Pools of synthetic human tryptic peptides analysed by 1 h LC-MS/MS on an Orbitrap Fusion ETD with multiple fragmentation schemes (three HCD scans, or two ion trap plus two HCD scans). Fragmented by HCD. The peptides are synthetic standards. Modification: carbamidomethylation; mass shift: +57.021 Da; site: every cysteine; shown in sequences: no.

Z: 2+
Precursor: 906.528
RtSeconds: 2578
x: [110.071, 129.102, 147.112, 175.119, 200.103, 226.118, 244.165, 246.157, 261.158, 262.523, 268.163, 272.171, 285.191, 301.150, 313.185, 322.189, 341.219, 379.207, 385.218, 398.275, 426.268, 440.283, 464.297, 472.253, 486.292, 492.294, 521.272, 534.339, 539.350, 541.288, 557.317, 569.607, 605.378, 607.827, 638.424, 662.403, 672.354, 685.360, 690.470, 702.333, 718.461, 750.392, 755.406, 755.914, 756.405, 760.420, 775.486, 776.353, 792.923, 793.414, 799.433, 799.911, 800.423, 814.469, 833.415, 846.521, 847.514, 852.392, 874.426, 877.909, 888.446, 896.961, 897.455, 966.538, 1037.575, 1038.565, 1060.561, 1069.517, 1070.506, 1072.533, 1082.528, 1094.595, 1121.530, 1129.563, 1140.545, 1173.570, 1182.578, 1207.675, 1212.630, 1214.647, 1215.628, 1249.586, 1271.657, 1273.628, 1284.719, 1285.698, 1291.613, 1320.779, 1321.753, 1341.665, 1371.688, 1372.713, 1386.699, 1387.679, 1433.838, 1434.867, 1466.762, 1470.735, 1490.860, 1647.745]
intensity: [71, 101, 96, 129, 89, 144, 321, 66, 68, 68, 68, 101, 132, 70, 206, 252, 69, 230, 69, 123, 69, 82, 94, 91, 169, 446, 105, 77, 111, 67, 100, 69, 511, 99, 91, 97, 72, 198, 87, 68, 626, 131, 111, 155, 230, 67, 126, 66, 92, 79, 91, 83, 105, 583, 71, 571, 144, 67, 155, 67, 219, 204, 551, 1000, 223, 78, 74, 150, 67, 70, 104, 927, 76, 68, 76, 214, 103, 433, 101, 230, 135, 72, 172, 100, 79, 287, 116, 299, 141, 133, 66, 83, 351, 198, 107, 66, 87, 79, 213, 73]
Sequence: LAHGLLLGAPLAGPGVEAR
Conf.: very high, 99%
Modifications: none | Theoretical neutral mass: 1811.0418 Da | Intensity explained: 46% | Cleavages seen: 12 of 18 | Observed mass: 1811.041 Da | Stretches of unproven order: L1-A2, P10-L11, G13-E17
Annotated peaks:
mz,ion
110.071,imm. H
175.119,y1
226.118,internal GAP
246.157,y2
322.189,b3
379.207,b4
464.297,a5
492.294,b5
605.378,b6
685.360,y7
690.470,a7
718.461,b7
756.405,y8
775.486,b8
814.469,y17++
846.521,b9
966.538,y10
1037.575,y11
1094.595,y12
1207.675,y13
1320.779,y14
1433.838,y15
1490.860,y16